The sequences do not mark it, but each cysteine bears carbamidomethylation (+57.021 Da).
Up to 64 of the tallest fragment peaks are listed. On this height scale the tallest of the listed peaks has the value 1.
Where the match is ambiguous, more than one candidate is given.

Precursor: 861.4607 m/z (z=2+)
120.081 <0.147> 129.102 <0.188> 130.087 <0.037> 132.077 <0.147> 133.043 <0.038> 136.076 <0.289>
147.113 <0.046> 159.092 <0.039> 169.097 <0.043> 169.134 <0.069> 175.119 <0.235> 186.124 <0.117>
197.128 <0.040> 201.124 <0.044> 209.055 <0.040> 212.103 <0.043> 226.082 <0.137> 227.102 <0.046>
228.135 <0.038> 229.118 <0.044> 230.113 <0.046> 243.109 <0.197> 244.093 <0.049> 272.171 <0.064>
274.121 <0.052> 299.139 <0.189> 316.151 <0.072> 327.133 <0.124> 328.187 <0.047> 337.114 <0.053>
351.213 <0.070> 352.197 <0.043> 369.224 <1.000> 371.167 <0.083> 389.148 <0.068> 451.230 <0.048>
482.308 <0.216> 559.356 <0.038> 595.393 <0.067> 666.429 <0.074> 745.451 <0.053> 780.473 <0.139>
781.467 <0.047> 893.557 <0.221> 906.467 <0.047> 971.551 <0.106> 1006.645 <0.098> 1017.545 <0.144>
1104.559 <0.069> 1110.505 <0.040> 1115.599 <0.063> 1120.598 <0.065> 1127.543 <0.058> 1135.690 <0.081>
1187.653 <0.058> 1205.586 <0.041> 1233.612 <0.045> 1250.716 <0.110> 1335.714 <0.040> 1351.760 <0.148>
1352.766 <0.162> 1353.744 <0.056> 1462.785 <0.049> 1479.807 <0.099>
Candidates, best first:
1. NQQTDEILNAILPPR	high
Mods: none | Error: -2.3 ppm | Bond coverage: 13 of 14 | Source protein: 33 kDa inner dynein arm light chain, axonemal (NEMVEDRAFT_v1g234328, A7RQ98) | Residues: 63-77 | Order not shown by the fragments: N1-Q2
Matched peaks: 175.119 = y1 +R, 272.171 = y2 +P, 369.224 = y3 +P, 482.308 = y4 +L, 595.393 = y5 +I, 666.429 = y6 +A, 780.473 = y7 +N, 893.557 = y8 +L, 1006.645 = y9 +I, 1135.690 = y10 +E, 1250.716 = y11 +D, 1351.760 = y12 +T, 1479.807 = y13 +Q, 243.109 = b2 +NQ, 371.167 = b3 +Q, 1127.543 = b10, 351.213 = y3-H2O, 352.197 = y3-NH3, 1462.785 = y13-NH3, 226.082 = b2-NH3, 1110.505 = b10-NH3, 212.103 = int. QT-H2O, 228.135 = int. LN, 230.113 = int. QT, 1352.766 = y12 iso1

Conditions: Sample species: Nematostella vectensis. Proteolytic enzyme: trypsin. Instrument: Q Exactive (fragmentation by HCD).